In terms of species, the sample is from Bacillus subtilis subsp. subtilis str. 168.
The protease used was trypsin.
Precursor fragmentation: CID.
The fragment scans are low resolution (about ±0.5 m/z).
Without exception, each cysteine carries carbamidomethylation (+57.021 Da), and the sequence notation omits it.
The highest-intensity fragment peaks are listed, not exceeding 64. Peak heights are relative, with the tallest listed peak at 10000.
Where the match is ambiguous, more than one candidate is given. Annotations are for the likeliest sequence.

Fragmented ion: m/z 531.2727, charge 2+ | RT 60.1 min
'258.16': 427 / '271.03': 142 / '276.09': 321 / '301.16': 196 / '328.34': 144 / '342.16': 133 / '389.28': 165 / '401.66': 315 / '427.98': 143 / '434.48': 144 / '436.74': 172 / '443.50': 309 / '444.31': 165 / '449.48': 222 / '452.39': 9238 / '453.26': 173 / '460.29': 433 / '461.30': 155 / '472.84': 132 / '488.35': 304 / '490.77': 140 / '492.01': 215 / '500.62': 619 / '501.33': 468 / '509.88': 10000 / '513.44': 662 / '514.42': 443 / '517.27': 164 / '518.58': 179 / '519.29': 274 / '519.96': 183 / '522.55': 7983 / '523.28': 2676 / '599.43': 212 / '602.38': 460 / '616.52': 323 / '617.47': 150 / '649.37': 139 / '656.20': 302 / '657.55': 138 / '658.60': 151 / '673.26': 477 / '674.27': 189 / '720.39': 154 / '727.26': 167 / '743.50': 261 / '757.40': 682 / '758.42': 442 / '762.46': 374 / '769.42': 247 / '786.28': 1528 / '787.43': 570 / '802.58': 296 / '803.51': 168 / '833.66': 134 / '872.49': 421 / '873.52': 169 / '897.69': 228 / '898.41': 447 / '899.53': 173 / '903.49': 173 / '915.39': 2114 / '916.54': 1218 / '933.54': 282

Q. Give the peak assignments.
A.
276.09 → y2 +EK
460.29 → y4 +AL
616.52 → y5 +R
802.58 → y6 +W
401.66 → y6^2
452.39 → y7^2 +T
602.38 → b4
673.26 → b5 +A
786.28 → b6 +L
915.39 → b7 +E
258.16 → y2-18
656.20 → b5-17
769.42 → b6-17
898.41 → b7-17
522.55 → precursor-18^2
461.30 → y4 13C
617.47 → y5 13C
674.27 → b5 13C
787.43 → b6 13C
803.51 → y6 13C
899.53 → b7-17 13C
916.54 → b7 13C

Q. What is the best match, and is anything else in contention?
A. (carb)-DTWRALEK
Estimated probability: 0.90
Also possible: nothing close

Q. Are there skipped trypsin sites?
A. 1, on the C-terminal side of R4.

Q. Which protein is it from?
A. Glyoxal reductase (yvgN, O32210), residues 121 to 128.

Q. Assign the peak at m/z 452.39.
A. The signal at m/z 452.39 corresponds to y7^2, namely the last 7 residues (TWRALEK), charge 2+.